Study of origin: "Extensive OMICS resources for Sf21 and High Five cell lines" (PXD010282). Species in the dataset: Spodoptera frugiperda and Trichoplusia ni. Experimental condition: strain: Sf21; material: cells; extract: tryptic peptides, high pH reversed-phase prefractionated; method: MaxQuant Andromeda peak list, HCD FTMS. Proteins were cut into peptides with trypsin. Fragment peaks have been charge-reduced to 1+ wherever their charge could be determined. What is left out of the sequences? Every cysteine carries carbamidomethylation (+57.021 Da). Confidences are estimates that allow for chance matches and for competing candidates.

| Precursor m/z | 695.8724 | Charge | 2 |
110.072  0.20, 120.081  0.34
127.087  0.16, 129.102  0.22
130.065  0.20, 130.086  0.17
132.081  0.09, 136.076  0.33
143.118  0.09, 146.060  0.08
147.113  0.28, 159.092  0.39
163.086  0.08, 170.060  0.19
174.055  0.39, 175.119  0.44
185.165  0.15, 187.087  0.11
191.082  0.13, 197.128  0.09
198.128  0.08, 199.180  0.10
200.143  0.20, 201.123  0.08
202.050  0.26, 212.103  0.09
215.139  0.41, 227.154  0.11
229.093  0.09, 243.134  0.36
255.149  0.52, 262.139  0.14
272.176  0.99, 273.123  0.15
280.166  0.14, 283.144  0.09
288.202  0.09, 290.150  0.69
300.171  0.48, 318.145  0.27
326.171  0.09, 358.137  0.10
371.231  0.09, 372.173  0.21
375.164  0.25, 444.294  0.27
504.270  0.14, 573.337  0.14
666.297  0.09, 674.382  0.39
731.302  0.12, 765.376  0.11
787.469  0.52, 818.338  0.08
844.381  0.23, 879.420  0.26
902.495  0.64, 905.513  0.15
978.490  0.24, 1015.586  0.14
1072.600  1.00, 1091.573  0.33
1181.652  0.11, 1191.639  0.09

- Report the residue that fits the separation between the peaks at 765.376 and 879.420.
  The match is asparagine (N): gap 114.044, residue mass 114.043.

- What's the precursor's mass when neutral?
  Computed: 1389.730 Da. Method: (m/z − 1.00728) × 2.

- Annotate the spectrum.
  120.081 [F immonium] | 129.102 [y1-H2O+] | 130.086 [y1-NH3+] | 147.113 [y1+] | 159.092 [W immonium] | 272.176 [a2+] | 300.171 [b2+] | 326.171 [y5++] | 371.231 [y3-H2O+] | 504.270 [y4+] | 765.376 [y6+] | 879.420 [y7+] | 978.490 [y8+] | 1091.573 [y9+]

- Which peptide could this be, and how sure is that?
  WLLVNNFDELK
Assignment confidence: 0.99